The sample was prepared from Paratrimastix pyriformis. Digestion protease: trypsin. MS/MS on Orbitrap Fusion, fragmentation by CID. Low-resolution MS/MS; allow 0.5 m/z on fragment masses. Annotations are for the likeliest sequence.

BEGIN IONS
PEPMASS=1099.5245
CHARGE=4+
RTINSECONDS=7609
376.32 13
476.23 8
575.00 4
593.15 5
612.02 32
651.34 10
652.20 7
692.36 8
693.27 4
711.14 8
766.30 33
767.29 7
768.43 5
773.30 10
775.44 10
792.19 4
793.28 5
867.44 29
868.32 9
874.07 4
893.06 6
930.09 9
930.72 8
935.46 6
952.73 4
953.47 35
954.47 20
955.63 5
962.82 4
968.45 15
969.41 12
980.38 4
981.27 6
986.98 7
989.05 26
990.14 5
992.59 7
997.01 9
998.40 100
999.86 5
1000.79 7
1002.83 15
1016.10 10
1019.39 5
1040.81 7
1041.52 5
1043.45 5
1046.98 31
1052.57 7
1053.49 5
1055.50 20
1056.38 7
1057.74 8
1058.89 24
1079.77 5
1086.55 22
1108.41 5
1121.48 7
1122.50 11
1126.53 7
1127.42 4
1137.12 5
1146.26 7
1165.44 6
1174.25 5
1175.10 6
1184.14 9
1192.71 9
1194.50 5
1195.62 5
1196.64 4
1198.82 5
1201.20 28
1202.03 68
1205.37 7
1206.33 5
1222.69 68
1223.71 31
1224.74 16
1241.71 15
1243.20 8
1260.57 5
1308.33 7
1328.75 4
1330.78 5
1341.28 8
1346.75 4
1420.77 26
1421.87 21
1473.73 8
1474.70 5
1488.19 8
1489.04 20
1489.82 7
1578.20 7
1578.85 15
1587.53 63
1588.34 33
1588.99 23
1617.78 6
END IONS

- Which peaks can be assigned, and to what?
  376.32 is y1+ +K[+229.1629] | 651.34 is y3+ +C[+57.0215]D | 766.30 is y4+ +D | 867.44 is y5+ +T | 968.45 is y6+ +T | 1055.50 is y7+ +S | 1126.53 is y8+ +A | 1473.73 is y11+ +TMD | 930.09 is y15++ | 1016.10 is y17++ +TA | 1201.20 is y21++ | 1488.19 is y26++ | 1587.53 is y28++ +PT | 692.36 is b4+ | 953.47 is b6+ +TC[+57.0215] | 1222.69 is b9+ +PAT | 612.02 is b9++ | 1420.77 is b11+ +PT | 775.44 is b5-H2O+ | 935.46 is b6-H2O+ | 1241.71 is y9+ or y22-H2O++ | 693.27 is b4+ 13C | 767.29 is y4+ 13C | 868.32 is y5+ 13C | 954.47 is b6+ 13C | 1056.38 is y7+ 13C | 1127.42 is y8+ 13C | 1223.71 is b9+ 13C | 1421.87 is b11+ 13C | 1474.70 is y11+ 13C

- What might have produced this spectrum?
  1. [+229.1629]-DFTVTC[+57.0215]PATPTPTYNVPTTATAGQTVTMDASTTDC[+57.0215]DK[+229.1629] (99%)

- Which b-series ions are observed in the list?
  b4, b6, b9 and b11.

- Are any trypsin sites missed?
  No missed cleavages.